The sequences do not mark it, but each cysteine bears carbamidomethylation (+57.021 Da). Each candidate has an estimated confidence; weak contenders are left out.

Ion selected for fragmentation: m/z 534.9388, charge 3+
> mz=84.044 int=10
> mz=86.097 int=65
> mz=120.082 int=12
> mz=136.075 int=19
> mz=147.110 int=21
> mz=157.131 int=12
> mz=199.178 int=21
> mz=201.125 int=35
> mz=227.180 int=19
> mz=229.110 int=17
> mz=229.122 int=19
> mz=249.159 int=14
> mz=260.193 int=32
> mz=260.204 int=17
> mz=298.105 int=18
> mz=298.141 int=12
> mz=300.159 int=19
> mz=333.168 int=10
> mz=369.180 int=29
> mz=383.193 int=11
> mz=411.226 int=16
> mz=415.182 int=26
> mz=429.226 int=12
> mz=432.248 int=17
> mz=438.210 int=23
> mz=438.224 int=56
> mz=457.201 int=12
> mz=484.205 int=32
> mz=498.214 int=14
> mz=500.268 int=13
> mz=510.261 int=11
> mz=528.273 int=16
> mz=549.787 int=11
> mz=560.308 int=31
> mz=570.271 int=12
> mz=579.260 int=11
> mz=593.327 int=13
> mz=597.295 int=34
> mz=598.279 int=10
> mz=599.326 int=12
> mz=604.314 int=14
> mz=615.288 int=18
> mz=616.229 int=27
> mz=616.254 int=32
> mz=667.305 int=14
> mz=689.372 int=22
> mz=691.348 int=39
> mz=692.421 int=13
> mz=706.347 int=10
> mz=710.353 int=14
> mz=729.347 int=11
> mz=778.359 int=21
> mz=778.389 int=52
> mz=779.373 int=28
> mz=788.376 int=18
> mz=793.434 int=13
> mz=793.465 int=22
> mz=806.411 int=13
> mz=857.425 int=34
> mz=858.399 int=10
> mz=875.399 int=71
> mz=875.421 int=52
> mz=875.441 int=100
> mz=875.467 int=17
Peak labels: y2 = 260.193 | y4 = 432.248 | y5 = 560.308 | y6 = 691.348 | y7 = 778.389 | y8 = 875.421 | y8(2+) = 438.224 | b2 = 229.122 | b3 = 300.159 | b4 = 415.182 | b5 = 528.273 | b6 = 615.288 | y8-H2O = 857.425 | y8-NH3 = 858.399 | b5-H2O = 510.261 | b6-H2O = 597.295 | a2 = 201.125 | Imm-E-H2O = 84.044 | Imm-L/I = 86.097
Interpretation: VEADLSLPSMQGDLK
Estimated probability: 85%
Close rivals: VEAEVSLPSMQGDLK 10%
More than one sequence is compatible with the scan.
Chemical formula: C68H115N17O25S
Protein match: Protein AHNAK2 (AHNAK2, Q8IVF2)
Observed mass: 1601.795 Da

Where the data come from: Sample organism: Homo sapiens. Digestion of the proteins employed trypsin. Acquisition was done on TripleTOF 5600.